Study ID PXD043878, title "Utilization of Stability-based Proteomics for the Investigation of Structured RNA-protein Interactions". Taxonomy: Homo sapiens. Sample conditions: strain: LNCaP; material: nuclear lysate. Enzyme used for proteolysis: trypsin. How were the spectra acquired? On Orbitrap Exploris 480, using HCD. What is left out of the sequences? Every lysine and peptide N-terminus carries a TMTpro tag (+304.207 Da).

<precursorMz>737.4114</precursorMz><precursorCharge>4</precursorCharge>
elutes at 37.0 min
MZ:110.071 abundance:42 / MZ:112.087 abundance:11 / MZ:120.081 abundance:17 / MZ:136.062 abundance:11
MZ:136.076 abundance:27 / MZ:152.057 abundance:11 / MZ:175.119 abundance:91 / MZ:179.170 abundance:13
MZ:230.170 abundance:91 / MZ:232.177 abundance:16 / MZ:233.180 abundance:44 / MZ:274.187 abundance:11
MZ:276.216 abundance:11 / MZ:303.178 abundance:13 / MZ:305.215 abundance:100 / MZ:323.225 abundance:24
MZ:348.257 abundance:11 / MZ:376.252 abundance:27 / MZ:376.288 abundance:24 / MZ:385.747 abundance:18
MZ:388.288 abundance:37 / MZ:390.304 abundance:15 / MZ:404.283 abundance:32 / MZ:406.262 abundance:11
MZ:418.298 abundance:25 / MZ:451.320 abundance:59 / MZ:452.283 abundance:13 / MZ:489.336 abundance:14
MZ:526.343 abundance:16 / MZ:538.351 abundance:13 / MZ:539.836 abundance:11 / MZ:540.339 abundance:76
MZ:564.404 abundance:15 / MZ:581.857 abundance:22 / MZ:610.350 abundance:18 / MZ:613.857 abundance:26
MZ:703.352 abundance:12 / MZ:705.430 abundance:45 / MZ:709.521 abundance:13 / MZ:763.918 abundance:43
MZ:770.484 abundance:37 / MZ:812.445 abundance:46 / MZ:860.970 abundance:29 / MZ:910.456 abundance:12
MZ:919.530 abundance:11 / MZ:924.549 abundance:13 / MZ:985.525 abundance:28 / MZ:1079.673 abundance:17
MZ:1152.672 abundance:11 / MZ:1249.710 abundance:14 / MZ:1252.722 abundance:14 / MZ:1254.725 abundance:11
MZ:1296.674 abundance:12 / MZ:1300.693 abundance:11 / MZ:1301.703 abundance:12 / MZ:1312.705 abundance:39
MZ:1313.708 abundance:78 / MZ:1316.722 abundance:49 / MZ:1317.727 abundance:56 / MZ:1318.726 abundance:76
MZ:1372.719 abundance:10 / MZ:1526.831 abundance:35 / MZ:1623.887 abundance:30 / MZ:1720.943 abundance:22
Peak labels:
- 112.09: R-NH3 immonium
- 136.08: Y immonium
- 175.12: y1
- 305.22: intact tag
- 376.29: a1
- 385.75: y3^2
- 404.28: b1
- 540.34: b4^2
- 613.86: b5^2
- 763.92: y11^2
- 770.48: y3
- 812.45: y12^2
- 860.97: y13^2
- 1079.67: b4
- 1152.67: y7
- 1526.83: y11
- 1623.89: y12
- 1720.94: y13
Matches: {"VKQDM[+15.9949]PPPGGYGPIDYKR": "fairly confident, 90%"}
Mods: oxidation on M5 | Molecular formula: C115[13C]21H215N27[15N]6O36S | Calculated mass: 2945.6255 Da | Backbone bonds with an ion: 8 of 17 | Protein match: NADH dehydrogenase [ubiquinone] 1 alpha subcomplex subunit 13 (NDUFA13, Q9P0J0) | Location: 6-23 | Organism: Homo sapiens | Precursor neutral mass: 2945.616 Da | Order not fixed by the main ion series: K2-D4, P8-Y11, G12-D15, Y16-K17